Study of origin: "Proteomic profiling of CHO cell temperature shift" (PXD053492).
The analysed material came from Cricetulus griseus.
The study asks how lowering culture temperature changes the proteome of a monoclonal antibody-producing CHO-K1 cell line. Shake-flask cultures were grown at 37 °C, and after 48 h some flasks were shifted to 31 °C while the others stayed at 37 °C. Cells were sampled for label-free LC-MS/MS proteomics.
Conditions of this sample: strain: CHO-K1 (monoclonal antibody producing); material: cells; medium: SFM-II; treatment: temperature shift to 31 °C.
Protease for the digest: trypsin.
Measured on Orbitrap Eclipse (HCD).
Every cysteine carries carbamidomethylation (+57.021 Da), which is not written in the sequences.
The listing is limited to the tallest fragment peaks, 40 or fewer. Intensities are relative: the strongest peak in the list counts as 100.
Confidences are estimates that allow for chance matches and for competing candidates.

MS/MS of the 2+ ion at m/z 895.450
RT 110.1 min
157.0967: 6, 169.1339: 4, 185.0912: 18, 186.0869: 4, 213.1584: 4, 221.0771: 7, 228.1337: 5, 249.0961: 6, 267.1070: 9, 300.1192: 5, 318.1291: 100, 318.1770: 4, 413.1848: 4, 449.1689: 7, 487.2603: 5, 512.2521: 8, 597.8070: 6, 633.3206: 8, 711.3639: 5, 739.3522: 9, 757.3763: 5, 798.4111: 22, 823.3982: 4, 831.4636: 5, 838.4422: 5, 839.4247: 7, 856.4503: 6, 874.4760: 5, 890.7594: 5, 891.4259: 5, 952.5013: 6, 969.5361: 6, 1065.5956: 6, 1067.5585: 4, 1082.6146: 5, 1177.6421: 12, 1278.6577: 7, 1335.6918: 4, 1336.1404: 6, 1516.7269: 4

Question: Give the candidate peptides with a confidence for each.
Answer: LNSNTQVVLLSATMPSD, probability 99%

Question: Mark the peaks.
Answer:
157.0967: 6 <PS-CO internal>, 169.1339: 4 <?>, 185.0912: 18 <PS internal>, 186.0869: 4 <?>, 213.1584: 4 <VL internal>, 221.0771: 7 <y2>, 228.1337: 5 <b2>, 249.0961: 6 <?>, 267.1070: 9 <?>, 300.1192: 5 <y3-H2O>, 318.1291: 100 <y3>, 318.1770: 4 <?>, 413.1848: 4 <?>, 449.1689: 7 <y4>, 487.2603: 5 <?>, 512.2521: 8 <?>, 597.8070: 6 <?>, 633.3206: 8 <?>, 711.3639: 5 <?>, 739.3522: 9 <?>, 757.3763: 5 <b7>, 798.4111: 22 <?>, 823.3982: 4 <?>, 831.4636: 5 <?>, 838.4422: 5 <b8-H2O>, 839.4247: 7 <b8-NH3>, 856.4503: 6 <b8>, 874.4760: 5 <?>, 890.7594: 5 <?>, 891.4259: 5 <?>, 952.5013: 6 <b9-NH3>, 969.5361: 6 <b9>, 1065.5956: 6 <b10-NH3>, 1067.5585: 4 <?>, 1082.6146: 5 <b10>, 1177.6421: 12 <?>, 1278.6577: 7 <?>, 1335.6918: 4 <?>, 1336.1404: 6 <?>, 1516.7269: 4 <?>

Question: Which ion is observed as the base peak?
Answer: m/z 318.1291 represents y3, namely the last 3 residues (PSD), charge 1+.

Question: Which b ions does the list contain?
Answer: b2, b7, b8, b9 and b10.

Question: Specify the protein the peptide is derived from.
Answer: RNA helicase (LOC100769812, A0A8C2LSK1), residues 203 to 219 (shared; other genes: 1).